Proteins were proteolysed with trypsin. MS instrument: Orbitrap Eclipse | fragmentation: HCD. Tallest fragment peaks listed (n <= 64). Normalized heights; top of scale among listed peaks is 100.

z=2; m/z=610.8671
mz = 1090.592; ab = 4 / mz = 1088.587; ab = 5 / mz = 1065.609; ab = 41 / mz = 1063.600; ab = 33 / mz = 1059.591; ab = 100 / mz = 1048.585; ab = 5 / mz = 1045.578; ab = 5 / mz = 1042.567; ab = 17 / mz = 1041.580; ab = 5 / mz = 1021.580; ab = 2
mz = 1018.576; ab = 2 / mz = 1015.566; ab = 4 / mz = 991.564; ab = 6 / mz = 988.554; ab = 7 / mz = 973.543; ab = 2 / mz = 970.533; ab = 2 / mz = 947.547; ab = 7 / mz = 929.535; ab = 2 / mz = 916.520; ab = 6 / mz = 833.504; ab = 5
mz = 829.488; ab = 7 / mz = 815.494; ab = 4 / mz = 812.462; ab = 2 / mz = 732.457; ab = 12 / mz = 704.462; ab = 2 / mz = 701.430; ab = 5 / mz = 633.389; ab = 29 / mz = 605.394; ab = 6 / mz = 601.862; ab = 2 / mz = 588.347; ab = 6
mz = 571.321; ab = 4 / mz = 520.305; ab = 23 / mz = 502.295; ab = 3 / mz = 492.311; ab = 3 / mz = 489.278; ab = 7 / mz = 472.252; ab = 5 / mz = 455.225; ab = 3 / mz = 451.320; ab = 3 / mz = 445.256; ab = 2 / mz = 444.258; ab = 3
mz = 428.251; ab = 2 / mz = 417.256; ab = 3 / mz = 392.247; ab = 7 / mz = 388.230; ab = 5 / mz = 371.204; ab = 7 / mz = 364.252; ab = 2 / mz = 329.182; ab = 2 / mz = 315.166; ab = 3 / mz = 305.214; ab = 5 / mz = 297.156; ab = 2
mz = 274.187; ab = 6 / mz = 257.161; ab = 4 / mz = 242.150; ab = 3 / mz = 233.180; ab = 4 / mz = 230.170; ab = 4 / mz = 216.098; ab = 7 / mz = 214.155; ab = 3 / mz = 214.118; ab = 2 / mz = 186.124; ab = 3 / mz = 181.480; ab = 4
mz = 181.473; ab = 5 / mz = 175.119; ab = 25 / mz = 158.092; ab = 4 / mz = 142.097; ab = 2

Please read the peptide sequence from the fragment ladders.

With a charge of 2+, the precursor at m/z 610.8671 amounts to 1219.720 Da as a neutral molecule.

y ions read from the C-terminal end; the starting point is water plus a proton (19.018):
y1 175.119: +156.101 = R
y2 274.187: +99.068 = V
y3 388.230: +114.043 = N
y4 489.278: +101.048 = T
y5 588.347: +99.069 = V
y6 701.430: +113.083 = L/I
y7 829.488: +128.058 = Q
The gap from the last y ion to the whole peptide (MH+) is 391.24, which corresponds to S with the terminal +304.21

Starting from a proton (1.007), the b series reads from the N-terminus:
b1 392.247: +391.240 = S with the terminal +304.21
b2 520.305: +128.058 = Q
b3 633.389: +113.084 = L/I
b4 732.457: +99.068 = V
b5 833.504: +101.047 = T
b6 947.547: +114.043 = N
Remaining mass between the last b ion and MH+ - H2O: 255.17 = a gap that could be R + V

Match = (+304.21)-SQIVTNVR, mass (calc.) = 1219.721 Da. Note that the steps do not separate L from I.

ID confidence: 0.99
Explained peaks:
158.092 → y(1)-NH3+
175.119 → y(1)+
257.161 → y(2)-NH3+
274.187 → y(2)+
297.156 → internal VTN-H2O
305.214 → tag ion
315.166 → internal VTN
364.252 → a(1)+
371.204 → y(3)-NH3+
388.230 → y(3)+
392.247 → b(1)+
428.251 → internal IVTN
472.252 → y(4)-NH3+
489.278 → y(4)+
492.311 → a(2)+
502.295 → b(2)-H2O+
520.305 → b(2)+
571.321 → y(5)-NH3+
588.347 → y(5)+
601.862 → parent-H2O++
605.394 → a(3)+
633.389 → b(3)+
701.430 → y(6)+
704.462 → a(4)+
732.457 → b(4)+
812.462 → y(7)-NH3+
815.494 → b(5)-H2O+
829.488 → y(7)+
833.504 → b(5)+
929.535 → b(6)-H2O+
947.547 → b(6)+